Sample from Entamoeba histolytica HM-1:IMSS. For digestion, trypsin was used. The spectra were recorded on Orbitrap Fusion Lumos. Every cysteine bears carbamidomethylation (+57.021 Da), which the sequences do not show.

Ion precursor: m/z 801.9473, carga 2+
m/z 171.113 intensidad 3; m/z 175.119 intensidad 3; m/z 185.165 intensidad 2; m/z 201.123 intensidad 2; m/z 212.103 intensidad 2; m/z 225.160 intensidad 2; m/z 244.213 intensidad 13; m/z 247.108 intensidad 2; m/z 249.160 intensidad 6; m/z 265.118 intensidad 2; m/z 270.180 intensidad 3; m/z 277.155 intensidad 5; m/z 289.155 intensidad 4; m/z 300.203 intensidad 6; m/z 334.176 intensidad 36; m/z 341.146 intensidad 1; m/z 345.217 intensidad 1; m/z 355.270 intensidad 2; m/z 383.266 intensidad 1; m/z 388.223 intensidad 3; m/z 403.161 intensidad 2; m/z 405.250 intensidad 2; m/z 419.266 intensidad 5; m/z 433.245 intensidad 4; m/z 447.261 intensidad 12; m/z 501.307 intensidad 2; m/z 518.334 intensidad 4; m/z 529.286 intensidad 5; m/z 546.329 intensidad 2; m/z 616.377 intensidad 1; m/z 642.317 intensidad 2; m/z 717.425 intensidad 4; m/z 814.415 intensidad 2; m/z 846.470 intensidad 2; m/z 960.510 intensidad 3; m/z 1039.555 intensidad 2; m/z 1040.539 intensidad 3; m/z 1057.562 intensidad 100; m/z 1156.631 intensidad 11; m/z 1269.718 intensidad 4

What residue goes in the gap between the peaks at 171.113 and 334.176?
The spacing of 163.063 matches tyrosine (Y), whose residue mass is 163.063.

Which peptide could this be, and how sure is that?
#1 GLYLVPNETSLLQR - 99%

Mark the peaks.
{"b2": 171.113, "y1": 175.119, "internal-SL": 201.123, "internal-PN": 212.103, "internal-LY-CO": 249.160, "internal-LY": 277.155, "b3": 334.176, "internal-PNE": 341.146, "a4": 419.266, "b4": 447.261, "a5": 518.334, "y9++": 529.286, "b5": 546.329, "y5": 616.377, "y6": 717.425, "y7": 846.470, "y8": 960.510, "y9-H2O": 1039.555, "y9-NH3": 1040.539, "y9": 1057.562, "y10": 1156.631, "y11": 1269.718}

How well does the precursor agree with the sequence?
Expected m/z 801.9461; deviation +1.5 ppm.